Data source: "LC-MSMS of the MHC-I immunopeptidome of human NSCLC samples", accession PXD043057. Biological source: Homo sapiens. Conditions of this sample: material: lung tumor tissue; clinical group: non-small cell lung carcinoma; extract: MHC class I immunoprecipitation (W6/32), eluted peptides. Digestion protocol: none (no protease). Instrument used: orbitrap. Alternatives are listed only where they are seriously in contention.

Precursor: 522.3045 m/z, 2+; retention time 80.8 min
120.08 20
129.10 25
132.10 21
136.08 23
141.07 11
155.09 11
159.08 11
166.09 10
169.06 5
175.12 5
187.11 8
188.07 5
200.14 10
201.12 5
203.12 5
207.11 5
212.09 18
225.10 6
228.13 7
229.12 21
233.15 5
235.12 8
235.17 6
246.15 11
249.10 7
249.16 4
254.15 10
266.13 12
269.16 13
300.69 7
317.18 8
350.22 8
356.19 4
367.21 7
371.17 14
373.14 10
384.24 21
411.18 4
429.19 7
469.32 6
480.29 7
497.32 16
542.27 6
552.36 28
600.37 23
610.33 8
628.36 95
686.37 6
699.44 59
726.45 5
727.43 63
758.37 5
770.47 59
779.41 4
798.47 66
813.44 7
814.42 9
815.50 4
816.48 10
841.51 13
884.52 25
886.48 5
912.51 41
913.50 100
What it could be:
* VQRIMVANI | almost certain, 99%
Bond coverage: 7 of 8
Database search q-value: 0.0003
Protein: Vesicle-trafficking protein SEC22b (SEC22B, O75396)
Taxon: Homo sapiens
Residues the ladder does not order: V1-Q2
Interpreted peaks:
- 132.10: y1
- 200.14: a2
- 228.13: b2
- 229.12: y2-NH3
- 246.15: y2
- 249.16: b4++
- 317.18: y3
- 367.21: b3-NH3
- 384.24: b3
- 469.32: a4
- 480.29: b4-NH3
- 497.32: b4
- 600.37: a5
- 628.36: b5
- 699.44: a6
- 727.43: b6
- 770.47: a7
- 798.47: b7
- 816.48: y7
- 884.52: a8
- 912.51: b8
Looks chimeric with: HQYIFSHI, 2+, precursor 522.77. Ions: b2 266.13, y2 269.16, y3 356.19, b3 429.19, b4 542.27, y6 779.41